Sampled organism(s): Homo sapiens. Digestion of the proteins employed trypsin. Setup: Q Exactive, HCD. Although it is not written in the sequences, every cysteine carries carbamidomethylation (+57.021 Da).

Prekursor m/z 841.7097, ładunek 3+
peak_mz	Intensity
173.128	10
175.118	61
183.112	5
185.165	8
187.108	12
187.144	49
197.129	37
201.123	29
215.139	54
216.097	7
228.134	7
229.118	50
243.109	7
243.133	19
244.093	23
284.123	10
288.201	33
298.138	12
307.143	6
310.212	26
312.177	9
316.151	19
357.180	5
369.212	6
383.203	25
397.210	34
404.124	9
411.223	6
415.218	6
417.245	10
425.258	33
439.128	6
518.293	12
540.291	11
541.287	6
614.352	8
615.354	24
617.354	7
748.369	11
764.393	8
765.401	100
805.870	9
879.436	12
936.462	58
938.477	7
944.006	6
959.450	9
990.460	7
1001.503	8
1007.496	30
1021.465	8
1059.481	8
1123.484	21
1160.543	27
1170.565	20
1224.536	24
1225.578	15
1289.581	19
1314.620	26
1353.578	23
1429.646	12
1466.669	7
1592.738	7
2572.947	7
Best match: IDVSINECYDGSYAGNPQDIHR
Confidence: 0.95
Other possibilities: IDSVINECYDGSYAGNPQDIHR (confidence 0.05)
Two adjacent residues could be the other way round.
Matched intensity: 50%
Bonds covered: 13 of 21
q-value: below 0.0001
Protein match: Polycomb protein SUZ12 (SUZ12, Q15022)
Location: 487-508
Species: Homo sapiens
Order not shown by the fragments: I1-D2, V3-S4, I5-Y9, G11-S12, P17-Q18
Fragment matches (first sequence): y1 = 175.118 | y2 = 312.177 | y3 = 425.258 | y4 = 540.291 | y6 = 765.401 | y6 2+ = 383.203 | y7 = 879.436 | y8 = 936.462 | y9 = 1007.496 | y10 = 1170.565 | y12 = 1314.620 | y13 = 1429.646 | b2 = 229.118 | b4 = 415.218 | y6-NH3 = 748.369 | b4-H2O = 397.210 | a2 = 201.123 | internal VS = 187.108 | internal NE-CO = 216.097 | internal IN = 228.134 | internal AGN = 243.109 | internal NE = 244.093 | internal NEC = 404.124 | internal CYD = 439.128